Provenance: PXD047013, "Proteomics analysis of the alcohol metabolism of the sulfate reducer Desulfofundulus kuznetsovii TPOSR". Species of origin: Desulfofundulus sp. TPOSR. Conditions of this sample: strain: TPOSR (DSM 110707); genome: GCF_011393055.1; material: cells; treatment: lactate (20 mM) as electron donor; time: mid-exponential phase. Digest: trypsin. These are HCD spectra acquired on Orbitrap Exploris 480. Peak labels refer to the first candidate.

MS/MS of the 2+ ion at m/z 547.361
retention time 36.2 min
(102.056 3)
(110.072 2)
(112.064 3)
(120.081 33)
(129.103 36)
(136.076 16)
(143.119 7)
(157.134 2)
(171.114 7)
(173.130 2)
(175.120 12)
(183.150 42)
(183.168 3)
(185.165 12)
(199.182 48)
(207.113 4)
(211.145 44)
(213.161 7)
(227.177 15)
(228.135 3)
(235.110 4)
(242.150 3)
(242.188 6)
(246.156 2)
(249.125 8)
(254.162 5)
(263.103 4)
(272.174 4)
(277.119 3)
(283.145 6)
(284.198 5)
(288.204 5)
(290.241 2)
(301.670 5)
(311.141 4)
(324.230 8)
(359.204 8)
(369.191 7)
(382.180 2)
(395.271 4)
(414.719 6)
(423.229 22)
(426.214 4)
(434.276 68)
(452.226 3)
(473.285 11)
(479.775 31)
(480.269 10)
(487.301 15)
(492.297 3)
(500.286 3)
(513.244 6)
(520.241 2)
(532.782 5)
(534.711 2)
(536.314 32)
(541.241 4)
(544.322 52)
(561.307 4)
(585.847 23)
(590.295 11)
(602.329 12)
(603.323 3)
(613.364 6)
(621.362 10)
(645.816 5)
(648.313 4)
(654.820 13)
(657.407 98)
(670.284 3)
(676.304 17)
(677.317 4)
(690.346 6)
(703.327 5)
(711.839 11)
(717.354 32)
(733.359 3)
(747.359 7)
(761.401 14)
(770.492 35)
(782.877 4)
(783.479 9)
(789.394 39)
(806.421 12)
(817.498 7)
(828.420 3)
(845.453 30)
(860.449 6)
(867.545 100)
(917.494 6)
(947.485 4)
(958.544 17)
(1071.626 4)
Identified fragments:
- 175.120: y(1)
- 246.156: y(2)
- 473.285: y(4)
- 544.322: y(5)
- 657.407: y(6)
- 770.492: y(7)
- 867.545: y(8)
- 434.276: y(8)++
- 227.177: b(2)
- 324.230: b(3)
- 199.182: a(2)
Candidates:
1) IIPLIANIAR (confidence 0.99)
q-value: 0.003; Observed mass: 1092.707 Da; Cleavage: one end was not made by the enzyme; Residues whose order the peaks leave open: N7-I8